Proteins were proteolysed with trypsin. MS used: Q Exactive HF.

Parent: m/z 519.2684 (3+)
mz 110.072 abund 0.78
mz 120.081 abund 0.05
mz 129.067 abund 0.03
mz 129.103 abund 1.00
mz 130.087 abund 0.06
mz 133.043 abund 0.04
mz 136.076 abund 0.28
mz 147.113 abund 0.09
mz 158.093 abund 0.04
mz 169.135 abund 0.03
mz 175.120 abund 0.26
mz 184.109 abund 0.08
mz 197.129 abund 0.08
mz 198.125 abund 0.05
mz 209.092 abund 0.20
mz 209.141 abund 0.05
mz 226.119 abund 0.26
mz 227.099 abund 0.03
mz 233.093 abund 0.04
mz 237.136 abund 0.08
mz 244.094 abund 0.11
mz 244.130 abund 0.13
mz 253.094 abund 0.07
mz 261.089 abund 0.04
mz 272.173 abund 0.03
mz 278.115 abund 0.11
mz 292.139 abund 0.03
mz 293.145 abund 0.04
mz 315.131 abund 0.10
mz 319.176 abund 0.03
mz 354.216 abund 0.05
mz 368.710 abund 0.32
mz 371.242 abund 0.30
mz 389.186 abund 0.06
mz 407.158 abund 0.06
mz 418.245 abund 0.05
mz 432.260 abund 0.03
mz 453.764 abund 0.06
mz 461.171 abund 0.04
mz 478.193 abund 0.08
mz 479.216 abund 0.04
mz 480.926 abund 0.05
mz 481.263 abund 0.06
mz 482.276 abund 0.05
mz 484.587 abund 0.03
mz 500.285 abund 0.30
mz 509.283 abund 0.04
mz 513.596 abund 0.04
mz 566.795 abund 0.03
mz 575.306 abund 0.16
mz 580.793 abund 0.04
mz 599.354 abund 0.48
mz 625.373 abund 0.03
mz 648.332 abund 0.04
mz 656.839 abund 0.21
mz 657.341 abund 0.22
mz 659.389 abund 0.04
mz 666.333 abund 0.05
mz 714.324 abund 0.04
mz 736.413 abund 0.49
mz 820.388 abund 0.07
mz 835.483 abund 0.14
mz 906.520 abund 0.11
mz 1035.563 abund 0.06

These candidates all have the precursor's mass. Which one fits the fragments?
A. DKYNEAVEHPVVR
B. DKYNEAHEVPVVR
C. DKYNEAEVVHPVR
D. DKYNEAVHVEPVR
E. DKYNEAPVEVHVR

D
Count the b and y ions that match: 12 for A, 9 for B, 10 for C, 15 for D and 9 for E.

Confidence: near certain, 99%
Fragment assignments:
110.072: imm(H)
136.076: imm(Y)
158.093: y1-NH3+
169.135: internal PV-CO
175.120: y1+
197.129: internal PV
209.141: internal VH-CO
226.119: b2-H2O+
237.136: internal VH
244.094: internal NE
244.130: b2+
278.115: internal YN
315.131: internal NEA
354.216: y3-NH3+
368.710: y6++
371.242: y3+
389.186: b3-H2O+
407.158: internal YNE
418.245: y7++
453.764: y8++
478.193: internal YNEA
480.926: y12+++
481.263: y12+++ isotope
482.276: y4-H2O+
500.285: y4+
509.283: y9-H2O++
513.596: parent-NH3+++
566.795: y10-NH3++
575.306: y10++
599.354: y5+
648.332: y11-NH3++
656.839: y11++
657.341: y11++ isotope
736.413: y6+
820.388: b7+
835.483: y7+
906.520: y8+
1035.563: y9+